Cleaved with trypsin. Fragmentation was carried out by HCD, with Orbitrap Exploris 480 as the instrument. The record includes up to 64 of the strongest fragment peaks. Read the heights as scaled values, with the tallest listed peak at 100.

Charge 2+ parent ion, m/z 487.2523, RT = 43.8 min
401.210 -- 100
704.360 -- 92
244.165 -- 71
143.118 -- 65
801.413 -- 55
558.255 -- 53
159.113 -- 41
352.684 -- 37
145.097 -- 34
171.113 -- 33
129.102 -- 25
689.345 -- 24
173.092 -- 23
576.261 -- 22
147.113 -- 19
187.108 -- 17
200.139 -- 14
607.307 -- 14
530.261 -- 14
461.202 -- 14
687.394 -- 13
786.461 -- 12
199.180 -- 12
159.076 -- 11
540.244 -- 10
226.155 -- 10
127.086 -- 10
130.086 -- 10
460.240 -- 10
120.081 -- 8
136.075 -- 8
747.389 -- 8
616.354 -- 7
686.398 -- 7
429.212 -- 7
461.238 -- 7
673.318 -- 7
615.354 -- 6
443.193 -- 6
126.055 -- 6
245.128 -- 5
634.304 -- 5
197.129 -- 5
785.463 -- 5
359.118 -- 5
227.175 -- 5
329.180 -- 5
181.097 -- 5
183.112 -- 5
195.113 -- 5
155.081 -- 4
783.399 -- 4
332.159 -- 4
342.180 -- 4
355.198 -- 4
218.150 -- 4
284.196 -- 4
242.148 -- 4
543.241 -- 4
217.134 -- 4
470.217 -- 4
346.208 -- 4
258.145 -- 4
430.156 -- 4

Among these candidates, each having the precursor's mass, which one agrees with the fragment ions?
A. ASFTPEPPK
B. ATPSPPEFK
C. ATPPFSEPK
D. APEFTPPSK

Choice C, ATPPFSEPK.

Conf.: very high, 99%
Peak labels:
- 147.113: y1 +K
- 244.165: y2 +P
- 460.240: y4 +SE
- 607.307: y5 +F
- 704.360: y6 +P
- 352.684: y6^2
- 801.413: y7 +P
- 401.210: y7^2
- 173.092: b2 +AT
- 129.102: y1-H2O
- 130.086: y1-NH3
- 226.155: y2-H2O
- 355.198: y3-H2O
- 783.399: y7-H2O
- 155.081: b2-H2O
- 145.097: a2
- 242.148: a3
- 195.113: int PP
- 217.134: int PF-CO
- 245.128: int PF
- 332.159: int PFS
- 342.180: int PPF
- 429.212: int PPFS
- 461.202: int PFSE
- 558.255: int PPFSE
- 120.081: immonium F